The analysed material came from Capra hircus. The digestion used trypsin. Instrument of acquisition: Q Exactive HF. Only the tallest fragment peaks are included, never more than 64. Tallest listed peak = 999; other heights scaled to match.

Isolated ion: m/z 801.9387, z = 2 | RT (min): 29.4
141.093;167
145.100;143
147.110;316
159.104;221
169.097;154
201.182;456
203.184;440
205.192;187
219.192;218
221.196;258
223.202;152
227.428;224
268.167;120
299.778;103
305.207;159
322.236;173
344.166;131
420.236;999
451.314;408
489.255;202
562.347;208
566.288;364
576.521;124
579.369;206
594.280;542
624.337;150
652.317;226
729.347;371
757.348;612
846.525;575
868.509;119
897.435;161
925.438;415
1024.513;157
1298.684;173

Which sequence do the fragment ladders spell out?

The neutral mass calculated from the precursor m/z 801.9387 and charge 2+ is 1601.863 Da.

y ions, from the C-terminus, starting at water plus a proton (19.018):
y1 451.314: +432.296 = K(+304.21)
y2 579.369: +128.055 = Q
y? 846.525: +267.156 = a gap that this step does not resolve
The gap from the last y ion to the whole peptide (MH+) is 756.35, which corresponds to a gap that this step does not resolve

In the b series, reading runs from the N-terminus and begins at a proton (1.007):
b1 420.236: +419.229 = D with the terminal +304.21
b? 594.280: +174.044 = a gap that this step does not resolve
b? 757.348: +163.068 = Y
b? 925.438: +168.090 = possibly A + P
b? 1024.513: +99.075 = V
MH+ - H2O - last b ion: 560.35 = possibly K(+304.21) + Q

Sequence with mass gaps: (itraq8)-D{174.044}Y{168.090}VQK(itraq8).

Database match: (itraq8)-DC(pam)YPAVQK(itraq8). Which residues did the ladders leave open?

- C(pam): calculated 174.046, observed 174.044
- PA: calculated 168.090, observed 168.090
Total: 1601.870 Da calculated, 1601.863 Da from the precursor.

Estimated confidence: 90%
Peak identities:
451.314 → y1+
579.369 → y2+
846.525 → y5+
420.236 → b1+
594.280 → b2+
757.348 → b3+
925.438 → b5+
1024.513 → b6+
562.347 → y2-NH3+
566.288 → a2+
729.347 → a3+
897.435 → a5+
169.097 → int(PA)
305.207 → cleaved tag